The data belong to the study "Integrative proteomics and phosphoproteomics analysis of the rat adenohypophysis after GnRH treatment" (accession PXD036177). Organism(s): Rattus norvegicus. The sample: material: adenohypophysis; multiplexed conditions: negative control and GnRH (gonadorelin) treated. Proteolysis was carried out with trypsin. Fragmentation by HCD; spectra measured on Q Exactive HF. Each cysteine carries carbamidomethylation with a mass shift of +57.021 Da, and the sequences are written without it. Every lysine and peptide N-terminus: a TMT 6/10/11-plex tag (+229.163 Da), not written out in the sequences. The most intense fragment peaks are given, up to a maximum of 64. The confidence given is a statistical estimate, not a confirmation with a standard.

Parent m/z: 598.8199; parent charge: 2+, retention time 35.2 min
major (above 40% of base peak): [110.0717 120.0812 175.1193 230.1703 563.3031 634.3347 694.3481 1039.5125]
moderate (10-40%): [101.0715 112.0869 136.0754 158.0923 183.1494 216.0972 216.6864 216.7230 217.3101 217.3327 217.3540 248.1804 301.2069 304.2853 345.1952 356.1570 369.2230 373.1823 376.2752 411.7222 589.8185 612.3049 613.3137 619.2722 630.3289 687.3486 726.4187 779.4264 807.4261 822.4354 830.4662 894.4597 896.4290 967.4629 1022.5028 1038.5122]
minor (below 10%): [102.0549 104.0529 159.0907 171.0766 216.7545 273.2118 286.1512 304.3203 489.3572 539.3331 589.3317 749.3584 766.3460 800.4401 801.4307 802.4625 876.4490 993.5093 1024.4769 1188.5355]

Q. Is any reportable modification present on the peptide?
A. Modifications to report: none.

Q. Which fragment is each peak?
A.
- imm(Q), 101.0715
- imm(M), 104.0529
- imm(R-NH3), 112.0869
- imm(F), 120.0812
- y1-NH3, 158.0923
- y1, 175.1193
- whole tag, 230.1703
- a1, 273.2118
- y2-NH3, 286.1512
- b1, 301.2069
- y3-NH3, 373.1823
- b3, 563.3031
- prec-H2O^2, 589.8185
- y5, 634.3347
- b4, 694.3481
- y6, 749.3584
- b5, 807.4261
- b6-H2O, 876.4490
- b6, 894.4597
- y7, 896.4290

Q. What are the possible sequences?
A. AFDMISQR (prob. 0.99)